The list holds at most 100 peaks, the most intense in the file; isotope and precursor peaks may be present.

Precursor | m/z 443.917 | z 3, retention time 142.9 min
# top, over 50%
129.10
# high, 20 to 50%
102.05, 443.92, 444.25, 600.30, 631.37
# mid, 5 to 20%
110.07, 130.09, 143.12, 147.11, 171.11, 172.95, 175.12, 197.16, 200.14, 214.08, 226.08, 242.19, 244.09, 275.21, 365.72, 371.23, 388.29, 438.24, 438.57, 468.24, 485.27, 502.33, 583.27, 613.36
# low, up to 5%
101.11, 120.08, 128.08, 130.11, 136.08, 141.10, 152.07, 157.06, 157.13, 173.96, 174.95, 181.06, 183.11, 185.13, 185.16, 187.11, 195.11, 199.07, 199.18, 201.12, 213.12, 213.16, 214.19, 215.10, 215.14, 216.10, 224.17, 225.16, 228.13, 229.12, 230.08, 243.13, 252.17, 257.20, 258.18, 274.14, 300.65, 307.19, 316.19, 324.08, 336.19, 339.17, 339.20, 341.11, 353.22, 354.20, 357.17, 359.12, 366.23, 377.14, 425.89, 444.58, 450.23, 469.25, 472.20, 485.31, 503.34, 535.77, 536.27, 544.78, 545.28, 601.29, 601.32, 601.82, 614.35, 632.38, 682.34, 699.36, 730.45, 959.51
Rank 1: KIENDVENLKK, confident
Mods: none | Monoisotopic mass: 1328.7300 Da | Backbone bonds with an ion: 10 of 10 | Neutral mass: 1328.729 Da | Stretches of unproven order: none
Explained peaks: y1 (147.11) | y2 (275.21) | y3 (388.29) | y4 (502.33) | y5 (631.37) | y5^2 (316.19) | y6 (730.45) | y6^2 (365.72) | y8 (959.51) | y9^2 (544.78) | y10^2 (601.32) | b2 (242.19) | b3 (371.23) | b4 (485.27) | b5 (600.30) | b5^2 (300.65) | b6 (699.36) | y1-H2O (129.10) | y1-NH3 (130.09) | y2-H2O (257.20) | y2-NH3 (258.18) | y4-NH3 (485.31) | y5-H2O (613.36) | y5-NH3 (614.35) | y5-H2O^2 (307.19) | y9-H2O^2 (535.77) | b2-H2O (224.17) | b2-NH3 (225.16) | b3-H2O (353.22) | b3-NH3 (354.20) | b4-NH3 (468.24) | b5-NH3 (583.27) | b6-NH3 (682.34) | a1 (101.11) | a2 (214.19) | parent-NH3^3 (438.24) | parent^3 (443.92) | int DV-CO (187.11) | int NL-CO (200.14) | int VE-CO (201.12) | int DV (215.10) | int IE-CO (215.14) | int EN-CO (216.10) | int EN-H2O (226.08) | int NL (228.13) | int VE (229.12) | int ND (230.08) | int IE (243.13) | int EN (244.09) | int IEN-H2O (339.17) | int END-H2O (341.11) | int IEN (357.17) | int END (359.12) | int IEND (472.20) | imm E (102.05) | y1-H2O 13C (130.11) | y6^2 13C (366.23) | parent-NH3^3 13C (438.57) | parent^3 13C (444.25) | parent^3 13C2 (444.58) | b4-NH3 13C (469.25) | y4 13C (503.34) | y9-H2O^2 13C (536.27) | y9^2 13C (545.28) | b5 13C (601.29) | y10^2 13C (601.82) | y5 13C (632.38)

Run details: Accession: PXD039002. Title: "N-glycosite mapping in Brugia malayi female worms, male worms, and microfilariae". Material from Brugia malayi was analysed. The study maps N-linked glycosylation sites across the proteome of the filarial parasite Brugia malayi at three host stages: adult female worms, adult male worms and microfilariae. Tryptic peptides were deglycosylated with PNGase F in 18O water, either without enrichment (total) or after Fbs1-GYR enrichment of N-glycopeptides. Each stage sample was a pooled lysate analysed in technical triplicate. The proteins underwent trypsin digestion. MS/MS acquired on Q Exactive.